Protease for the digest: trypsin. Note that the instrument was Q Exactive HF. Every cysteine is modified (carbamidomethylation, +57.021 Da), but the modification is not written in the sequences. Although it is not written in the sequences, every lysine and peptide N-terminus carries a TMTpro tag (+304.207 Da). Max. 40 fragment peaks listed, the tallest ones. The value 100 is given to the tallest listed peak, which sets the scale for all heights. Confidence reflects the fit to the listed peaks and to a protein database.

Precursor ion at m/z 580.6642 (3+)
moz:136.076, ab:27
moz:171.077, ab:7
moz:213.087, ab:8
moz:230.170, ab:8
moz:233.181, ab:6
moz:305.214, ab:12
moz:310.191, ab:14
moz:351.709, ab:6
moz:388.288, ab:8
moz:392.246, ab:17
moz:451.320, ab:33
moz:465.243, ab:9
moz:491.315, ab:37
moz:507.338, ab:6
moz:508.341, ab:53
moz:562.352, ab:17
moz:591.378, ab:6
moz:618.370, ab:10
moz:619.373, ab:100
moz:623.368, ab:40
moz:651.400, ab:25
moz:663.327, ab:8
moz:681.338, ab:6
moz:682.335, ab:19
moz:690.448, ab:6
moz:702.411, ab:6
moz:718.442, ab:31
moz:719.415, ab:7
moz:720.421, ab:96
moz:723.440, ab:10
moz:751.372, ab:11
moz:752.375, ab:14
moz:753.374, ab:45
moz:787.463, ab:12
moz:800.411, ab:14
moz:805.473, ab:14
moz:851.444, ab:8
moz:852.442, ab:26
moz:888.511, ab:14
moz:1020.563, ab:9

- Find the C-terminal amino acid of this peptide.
  Lysine (K).

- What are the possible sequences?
  SVQVSTNPDGK 0.99

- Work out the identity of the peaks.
  451.320 is y1, 508.341 is y2, 623.368 is y3, 720.421 is y4, 392.246 is b1, 491.315 is b2, 619.373 is b3, 718.442 is b4, 805.473 is b5, 1020.563 is b7, 702.411 is y4-18, 351.709 is y4-18^2+, 787.463 is b5-18, 888.511 is b6-18, 591.378 is a3, 690.448 is a4, 213.087 is internal-PD, 305.214 is tag ion